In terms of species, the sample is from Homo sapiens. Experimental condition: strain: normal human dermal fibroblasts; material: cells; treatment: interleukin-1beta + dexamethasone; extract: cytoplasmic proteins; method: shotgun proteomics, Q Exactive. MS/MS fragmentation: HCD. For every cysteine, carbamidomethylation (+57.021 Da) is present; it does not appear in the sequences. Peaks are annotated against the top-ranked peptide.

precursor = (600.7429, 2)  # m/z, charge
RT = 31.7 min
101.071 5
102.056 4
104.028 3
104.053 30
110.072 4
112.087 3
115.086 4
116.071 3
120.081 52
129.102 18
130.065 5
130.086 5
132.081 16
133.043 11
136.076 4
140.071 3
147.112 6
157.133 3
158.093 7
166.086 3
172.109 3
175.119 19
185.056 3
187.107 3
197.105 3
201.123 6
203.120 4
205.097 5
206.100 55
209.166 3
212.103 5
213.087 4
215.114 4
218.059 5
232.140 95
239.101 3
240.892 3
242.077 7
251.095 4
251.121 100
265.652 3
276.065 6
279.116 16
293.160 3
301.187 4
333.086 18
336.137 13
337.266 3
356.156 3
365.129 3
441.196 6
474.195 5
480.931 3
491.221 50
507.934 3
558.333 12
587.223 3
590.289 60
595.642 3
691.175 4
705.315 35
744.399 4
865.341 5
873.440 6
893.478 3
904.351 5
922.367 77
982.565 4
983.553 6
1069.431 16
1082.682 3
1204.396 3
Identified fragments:
- 104.053: M immonium
- 112.087: R-NH3 immonium
- 120.081: F immonium
- 133.043: C(cam) immonium
- 158.093: y1-NH3
- 175.119: y1
- 205.097: internal-FG
- 215.114: y2-NH3
- 218.059: internal-GC
- 232.140: y2
- 251.121: a2
- 276.065: internal-CD
- 279.116: b2
- 333.086: internal-GCD
- 336.137: b3
- 365.129: internal-FGC
- 474.195: y5-NH3
- 491.221: y5
- 590.289: y6
- 705.315: y7
- 865.341: y8
- 904.351: y9-H2O
- 922.367: y9
- 1069.431: y10
Sequence: MFGCDVGSDGR
Probability: 0.99
Mods: only the fixed ones | Chemical formula: C47H73N15O18S2 | Mass error: +1.1 ppm | Share of listed intensity explained: 70% | Order not shown by the fragments: G7-D9